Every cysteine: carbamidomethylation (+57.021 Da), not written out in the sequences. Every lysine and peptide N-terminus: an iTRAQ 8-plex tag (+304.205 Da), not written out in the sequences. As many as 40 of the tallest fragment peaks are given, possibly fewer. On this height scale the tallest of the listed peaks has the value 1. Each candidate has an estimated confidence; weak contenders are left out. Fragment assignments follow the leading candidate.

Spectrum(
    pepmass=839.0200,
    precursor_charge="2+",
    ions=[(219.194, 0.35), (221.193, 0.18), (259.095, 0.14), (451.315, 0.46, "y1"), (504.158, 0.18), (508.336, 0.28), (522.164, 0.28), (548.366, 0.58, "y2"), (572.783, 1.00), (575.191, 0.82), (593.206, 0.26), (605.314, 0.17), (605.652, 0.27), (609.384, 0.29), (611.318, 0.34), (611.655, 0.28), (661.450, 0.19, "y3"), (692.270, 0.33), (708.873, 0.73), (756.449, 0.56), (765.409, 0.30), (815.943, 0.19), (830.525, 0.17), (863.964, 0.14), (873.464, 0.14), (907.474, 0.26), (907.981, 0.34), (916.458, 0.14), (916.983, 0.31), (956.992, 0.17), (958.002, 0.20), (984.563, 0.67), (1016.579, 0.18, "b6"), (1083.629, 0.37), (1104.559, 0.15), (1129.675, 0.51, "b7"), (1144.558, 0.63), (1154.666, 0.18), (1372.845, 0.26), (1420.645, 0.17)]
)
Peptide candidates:
#1 DILEQILPK (prob. 0.60)
#2 LGNRDRIPK (prob. 0.10)

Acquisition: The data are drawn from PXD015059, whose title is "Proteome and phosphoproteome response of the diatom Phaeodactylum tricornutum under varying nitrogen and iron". Taxon: Phaeodactylum tricornutum. Recorded for this sample: material: cells. Proteins were proteolysed with trypsin. Instrument of acquisition: LTQ Orbitrap Velos.